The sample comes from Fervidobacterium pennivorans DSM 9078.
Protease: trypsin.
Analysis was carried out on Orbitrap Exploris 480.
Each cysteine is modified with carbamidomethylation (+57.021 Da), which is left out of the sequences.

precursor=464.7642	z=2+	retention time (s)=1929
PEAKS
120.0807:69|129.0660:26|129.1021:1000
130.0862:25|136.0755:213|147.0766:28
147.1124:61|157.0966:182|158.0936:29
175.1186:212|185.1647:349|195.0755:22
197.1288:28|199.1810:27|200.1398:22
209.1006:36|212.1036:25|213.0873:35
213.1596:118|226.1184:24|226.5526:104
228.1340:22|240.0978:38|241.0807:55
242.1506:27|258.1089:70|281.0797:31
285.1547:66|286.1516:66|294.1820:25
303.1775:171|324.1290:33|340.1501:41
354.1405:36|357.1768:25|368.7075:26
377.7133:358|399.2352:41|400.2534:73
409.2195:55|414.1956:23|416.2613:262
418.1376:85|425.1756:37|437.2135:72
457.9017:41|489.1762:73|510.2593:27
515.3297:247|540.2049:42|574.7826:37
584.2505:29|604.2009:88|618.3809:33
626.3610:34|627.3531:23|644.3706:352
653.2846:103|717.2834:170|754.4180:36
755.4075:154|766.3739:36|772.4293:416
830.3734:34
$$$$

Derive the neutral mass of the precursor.
Applying (m/z − 1.00728) × 2 yields 927.514 Da.

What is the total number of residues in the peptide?
8 residues long.

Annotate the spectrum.
175.1186 = y1+ +R | 303.1775 = y2+ +Q | 416.2613 = y3+ +L | 515.3297 = y4+ +V | 644.3706 = y5+ +E | 772.4293 = y6+ +Q | 157.0966 = b2+ +GV | 285.1547 = b3+ +Q | 414.1956 = b4+ +E | 158.0936 = y1-NH3+ | 286.1516 = y2-NH3+ | 399.2352 = y3-NH3+ | 755.4075 = y6-NH3+ | 377.7133 = y6-H2O++ | 129.1021 = a2+ | 185.1647 = int. VL-CO | 200.1398 = int. VQ-CO | 213.1596 = int. VL | 228.1340 = int. VQ | 240.0978 = int. QE-H2O | 242.1506 = int. LQ | 258.1089 = int. QE | 357.1768 = int. VQE

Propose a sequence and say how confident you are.
GVQEVLQR (0.99)

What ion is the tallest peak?
Ion a2+ is the peak at m/z 129.1021: the first 2 residues (GV), charge 1+, minus CO.

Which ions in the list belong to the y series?
y1, y2, y3, y4, y5 and y6.